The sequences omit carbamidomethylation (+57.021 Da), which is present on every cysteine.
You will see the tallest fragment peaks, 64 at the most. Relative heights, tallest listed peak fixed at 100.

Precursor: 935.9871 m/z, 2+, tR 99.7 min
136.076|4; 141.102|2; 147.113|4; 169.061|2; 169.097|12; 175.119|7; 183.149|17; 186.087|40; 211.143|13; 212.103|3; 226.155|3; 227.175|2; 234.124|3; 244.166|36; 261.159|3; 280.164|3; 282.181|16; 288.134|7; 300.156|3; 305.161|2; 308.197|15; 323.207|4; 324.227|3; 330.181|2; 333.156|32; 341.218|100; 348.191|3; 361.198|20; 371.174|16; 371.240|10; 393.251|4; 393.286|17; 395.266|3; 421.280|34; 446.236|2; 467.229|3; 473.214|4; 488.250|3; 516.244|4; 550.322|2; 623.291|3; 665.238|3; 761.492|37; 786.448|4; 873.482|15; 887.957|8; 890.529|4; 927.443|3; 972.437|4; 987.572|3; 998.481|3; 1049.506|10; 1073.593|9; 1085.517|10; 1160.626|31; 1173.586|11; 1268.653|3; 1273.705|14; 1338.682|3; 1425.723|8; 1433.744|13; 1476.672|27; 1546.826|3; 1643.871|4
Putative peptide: ANFLSADDFEPPLIPPK
Confidence in the match: 99%
Molecular formula: C88H131N19O26
Calculated monoisotopic mass: 1869.9513 Da
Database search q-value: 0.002
Protein match: Calnexin homolog (KK1_029285, A0A151S2C8)
Precursor neutral mass: 1869.960 Da
Order taken from the database: A1-N2, A6-F9, P11-I14
Fragment ions: 147.113 y1; 169.061 b2-NH3; 186.087 b2; 226.155 y2-H2O; 244.166 y2; 305.161 a3; 308.197 int. PPL; 323.207 y3-H2O; 324.227 int. PLI; 330.181 int. FLS-H2O; 333.156 b3; 341.218 y3; 348.191 int. FLS; 421.280 int. PPLI; 446.236 b4; 516.244 b5-NH3; 761.492 y7; 890.529 y8; 1338.682 y12; 1425.723 y13

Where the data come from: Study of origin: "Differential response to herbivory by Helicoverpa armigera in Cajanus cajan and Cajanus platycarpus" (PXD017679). Sample origin: Cajanus cajan. Leaf protein extraction, FASP digestion with trypsin, C18 stage-tip cleanup, LC-MS/MS on Q Exactive HF. Sample conditions: material: leaf. For digestion, trypsin was used. Acquisition instrument: Q Exactive HF.